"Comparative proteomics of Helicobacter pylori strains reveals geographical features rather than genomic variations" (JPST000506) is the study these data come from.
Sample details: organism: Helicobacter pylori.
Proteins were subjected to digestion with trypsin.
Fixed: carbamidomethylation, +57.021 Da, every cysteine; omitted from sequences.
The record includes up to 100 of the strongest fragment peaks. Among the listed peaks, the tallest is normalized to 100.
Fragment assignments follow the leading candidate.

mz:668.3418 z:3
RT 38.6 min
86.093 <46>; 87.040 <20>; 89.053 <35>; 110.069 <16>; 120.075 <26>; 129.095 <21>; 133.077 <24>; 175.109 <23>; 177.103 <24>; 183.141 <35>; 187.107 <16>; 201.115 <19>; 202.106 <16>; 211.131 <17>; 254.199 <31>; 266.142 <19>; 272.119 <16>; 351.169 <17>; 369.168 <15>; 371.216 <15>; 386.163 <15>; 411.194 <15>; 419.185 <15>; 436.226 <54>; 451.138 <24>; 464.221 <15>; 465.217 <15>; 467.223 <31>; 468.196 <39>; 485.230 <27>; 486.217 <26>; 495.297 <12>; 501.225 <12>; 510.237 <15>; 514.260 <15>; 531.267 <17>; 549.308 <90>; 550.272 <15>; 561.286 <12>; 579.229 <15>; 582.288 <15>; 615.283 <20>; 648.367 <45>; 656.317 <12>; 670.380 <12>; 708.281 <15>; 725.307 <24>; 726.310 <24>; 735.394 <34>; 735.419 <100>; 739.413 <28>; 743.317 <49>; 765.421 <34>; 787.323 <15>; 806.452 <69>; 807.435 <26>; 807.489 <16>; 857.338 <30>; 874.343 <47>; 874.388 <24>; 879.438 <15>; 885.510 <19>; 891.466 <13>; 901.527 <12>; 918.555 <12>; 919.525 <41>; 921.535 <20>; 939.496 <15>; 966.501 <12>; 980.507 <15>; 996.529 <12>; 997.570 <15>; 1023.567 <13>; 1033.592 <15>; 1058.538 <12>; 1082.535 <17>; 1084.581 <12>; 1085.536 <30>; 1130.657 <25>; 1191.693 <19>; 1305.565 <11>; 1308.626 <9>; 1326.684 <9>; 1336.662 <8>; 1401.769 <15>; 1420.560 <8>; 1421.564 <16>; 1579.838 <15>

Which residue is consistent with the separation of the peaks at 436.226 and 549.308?
Here the gap is 113.082, a match for leucine or isoleucine (L/I) with its residue mass of 113.084.

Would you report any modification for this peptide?
No, none.

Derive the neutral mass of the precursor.
2002.004 Da, obtained as 3 × (m/z − 1.00728).

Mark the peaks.
436.226 is y3 +FNR; 549.308 is y4 +I; 919.525 is y8; 272.119 is b3 +EAA; 386.163 is b4 +N; 485.230 is b5 +V; 743.317 is b7 +EE; 874.343 is b8 +M; 467.223 is b5-H2O; 725.307 is b7-H2O

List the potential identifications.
{"EAANVEEMPLIASVIFNR": "confident"}

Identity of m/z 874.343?
Ion: b8. m/z: 874.343. Corresponds to the first 8 residues (EAANVEEM), charge 1+.